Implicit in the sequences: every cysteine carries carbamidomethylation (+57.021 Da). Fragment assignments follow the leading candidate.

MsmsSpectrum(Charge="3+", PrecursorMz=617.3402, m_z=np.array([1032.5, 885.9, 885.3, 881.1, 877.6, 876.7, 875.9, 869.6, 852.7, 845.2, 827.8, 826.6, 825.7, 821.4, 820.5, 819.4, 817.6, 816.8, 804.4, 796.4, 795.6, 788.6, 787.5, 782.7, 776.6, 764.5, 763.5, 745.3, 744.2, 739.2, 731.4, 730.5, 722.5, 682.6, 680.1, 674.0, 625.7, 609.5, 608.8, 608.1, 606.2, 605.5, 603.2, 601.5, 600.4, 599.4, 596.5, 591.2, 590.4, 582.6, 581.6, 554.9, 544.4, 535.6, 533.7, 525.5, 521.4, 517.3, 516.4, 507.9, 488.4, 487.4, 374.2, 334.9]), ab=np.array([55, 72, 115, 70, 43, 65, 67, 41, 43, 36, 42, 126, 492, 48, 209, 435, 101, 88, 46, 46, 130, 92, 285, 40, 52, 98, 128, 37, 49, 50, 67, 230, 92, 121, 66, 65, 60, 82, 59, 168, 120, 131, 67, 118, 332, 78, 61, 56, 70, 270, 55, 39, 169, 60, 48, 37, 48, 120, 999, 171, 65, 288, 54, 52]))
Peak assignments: 374.2 is y3, 487.4 is y4, 600.4 is y5, 763.5 is y6, 516.4 is y9²⁺, 680.1 is y12²⁺, 825.7 is y14²⁺, 819.4 is b7, 544.4 is b10²⁺, 682.6 is b12²⁺, 852.7 is b15²⁺, 488.4 is y4+i, 601.5 is y5+i, 820.5 is b7+i
Candidate: VTYKPTEPGNYIINIK
Confidence: secure, 99%
Mods: none
Precursor error: +0.1 ppm
Matched intensity: 46%
Bonds covered: 8 of 15
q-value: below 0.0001
Observed mass: 1848.999 Da
Order not fixed by the main ion series: V1-T2, Y3-K4, P5-E7, P8-N10, N14-I15

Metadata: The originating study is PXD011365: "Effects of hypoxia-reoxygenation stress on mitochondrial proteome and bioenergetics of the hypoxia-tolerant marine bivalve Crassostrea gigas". In terms of species, the sample is from Magallana gigas. The sample: material: gill mitochondria; extract: phosphoprotein-enriched mitochondrial proteins. The peptides result from digestion with trypsin. Low-resolution MS/MS; allow 0.5 m/z on fragment masses.